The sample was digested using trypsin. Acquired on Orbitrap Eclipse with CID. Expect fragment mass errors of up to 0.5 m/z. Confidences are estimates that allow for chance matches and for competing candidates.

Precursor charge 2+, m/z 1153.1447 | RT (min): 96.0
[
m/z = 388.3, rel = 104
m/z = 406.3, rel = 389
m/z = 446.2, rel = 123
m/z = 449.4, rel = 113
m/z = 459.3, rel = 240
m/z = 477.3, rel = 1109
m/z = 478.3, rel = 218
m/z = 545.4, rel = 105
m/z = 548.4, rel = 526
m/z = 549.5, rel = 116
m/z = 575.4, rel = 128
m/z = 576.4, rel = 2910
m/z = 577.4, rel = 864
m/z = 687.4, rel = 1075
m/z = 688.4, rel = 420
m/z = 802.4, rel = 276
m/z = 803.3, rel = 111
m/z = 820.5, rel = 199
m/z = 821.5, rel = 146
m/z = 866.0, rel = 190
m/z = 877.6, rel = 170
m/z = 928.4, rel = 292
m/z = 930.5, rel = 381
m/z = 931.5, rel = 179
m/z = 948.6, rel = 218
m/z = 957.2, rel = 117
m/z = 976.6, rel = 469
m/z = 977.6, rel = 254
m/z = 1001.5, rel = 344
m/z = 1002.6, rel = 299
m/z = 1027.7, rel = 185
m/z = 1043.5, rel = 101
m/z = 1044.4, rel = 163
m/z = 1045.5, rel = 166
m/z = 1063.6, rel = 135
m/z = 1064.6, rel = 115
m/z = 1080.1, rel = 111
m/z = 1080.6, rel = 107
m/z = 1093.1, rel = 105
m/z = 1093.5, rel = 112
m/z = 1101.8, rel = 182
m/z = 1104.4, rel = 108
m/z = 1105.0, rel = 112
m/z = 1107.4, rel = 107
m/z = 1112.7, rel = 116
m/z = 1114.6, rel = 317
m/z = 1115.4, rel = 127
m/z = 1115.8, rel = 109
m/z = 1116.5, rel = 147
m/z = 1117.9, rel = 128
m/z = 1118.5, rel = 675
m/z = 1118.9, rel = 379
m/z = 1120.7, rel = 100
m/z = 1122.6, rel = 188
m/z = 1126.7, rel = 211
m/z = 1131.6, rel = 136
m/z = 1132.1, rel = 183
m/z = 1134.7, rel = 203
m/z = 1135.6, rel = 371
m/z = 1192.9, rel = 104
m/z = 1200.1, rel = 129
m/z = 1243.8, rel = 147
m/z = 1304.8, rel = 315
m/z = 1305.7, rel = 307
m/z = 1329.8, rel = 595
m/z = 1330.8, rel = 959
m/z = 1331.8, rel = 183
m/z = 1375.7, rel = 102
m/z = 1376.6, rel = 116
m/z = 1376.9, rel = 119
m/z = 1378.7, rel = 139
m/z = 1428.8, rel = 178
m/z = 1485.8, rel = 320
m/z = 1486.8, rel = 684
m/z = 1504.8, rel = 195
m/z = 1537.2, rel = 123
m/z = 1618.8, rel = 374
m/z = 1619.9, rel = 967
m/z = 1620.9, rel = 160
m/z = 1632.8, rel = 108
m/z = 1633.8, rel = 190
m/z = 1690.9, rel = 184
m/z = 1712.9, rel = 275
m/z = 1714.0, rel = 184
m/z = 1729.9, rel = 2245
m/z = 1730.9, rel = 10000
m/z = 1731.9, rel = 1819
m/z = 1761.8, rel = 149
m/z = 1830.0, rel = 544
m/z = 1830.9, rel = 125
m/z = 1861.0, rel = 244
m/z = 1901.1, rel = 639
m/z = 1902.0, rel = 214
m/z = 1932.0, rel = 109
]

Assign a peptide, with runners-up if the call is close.
1. (+304.21)-TAVPFGVSQLAQDAAVASLR: secure, 99%

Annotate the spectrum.
m/z 687.4: y7
m/z 930.5: y9
m/z 1001.5: y10
m/z 1114.6: y11
m/z 1329.8: y13
m/z 1729.9: y17
m/z 406.3: b1
m/z 477.3: b2
m/z 576.4: b3
m/z 976.6: b7
m/z 1304.8: b10
m/z 1618.8: b13
m/z 1712.9: y17-NH3
m/z 459.3: b2-H2O
m/z 1486.8: b12-NH3
m/z 548.4: a3
m/z 948.6: a7
m/z 478.3: b2 13C
m/z 577.4: b3 13C
m/z 688.4: y7 13C
m/z 931.5: y9 13C
m/z 977.6: b7 13C
m/z 1305.7: b10 13C
m/z 1714.0: y17-NH3 13C

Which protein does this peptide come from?
Aromatic amino acid aminotransferase (pat, A0A291QBL9), residues 248 to 267.

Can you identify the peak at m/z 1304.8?
What appears at m/z 1304.8 is b10, namely the first 10 residues (TAVPFGVSQL), charge 1+.

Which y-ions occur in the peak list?
y7, y9, y10, y11, y13 and y17.